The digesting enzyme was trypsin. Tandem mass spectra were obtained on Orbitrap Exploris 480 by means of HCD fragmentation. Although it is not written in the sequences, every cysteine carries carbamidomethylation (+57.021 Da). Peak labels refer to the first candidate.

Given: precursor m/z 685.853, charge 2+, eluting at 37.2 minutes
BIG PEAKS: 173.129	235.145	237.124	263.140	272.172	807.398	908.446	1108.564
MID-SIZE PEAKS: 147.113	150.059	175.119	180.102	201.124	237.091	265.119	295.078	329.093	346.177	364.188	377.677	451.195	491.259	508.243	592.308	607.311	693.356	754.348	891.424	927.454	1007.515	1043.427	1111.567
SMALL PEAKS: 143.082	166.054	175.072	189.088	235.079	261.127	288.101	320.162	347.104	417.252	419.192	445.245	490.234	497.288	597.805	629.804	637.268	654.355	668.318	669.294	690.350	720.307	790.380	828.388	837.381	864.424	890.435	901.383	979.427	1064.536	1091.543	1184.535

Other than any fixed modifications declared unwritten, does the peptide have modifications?
No, there is none to report.

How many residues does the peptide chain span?
Peptide length = 12 residues.

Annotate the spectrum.
a2 235.15, y8 908.45, y10 1108.56, b2 263.14, y7 807.40, internal-VT-CO 173.13, y9 1007.52, b3-H2O 346.18, b3 364.19, internal-VT 201.12, y6 693.36, y1 175.12, y5 592.31, y8-NH3 891.42, y4 491.26, y10-NH3 1091.54, y8-H2O 890.44, b4-H2O 445.25, internal-TS 189.09

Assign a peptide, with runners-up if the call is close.
#1 YVTVTNTTSTQR (0.99)

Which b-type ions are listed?
b2 and b3.

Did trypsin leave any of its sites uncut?
No.

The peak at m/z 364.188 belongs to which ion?
The peak at m/z 364.188 is assigned to b3, which represents the first 3 residues (YVT), charge 1+.

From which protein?
Microtubule-actin cross-linking factor 1 (A0A8R2R6I4), residues 2033 to 2044 (shared; other genes: 25).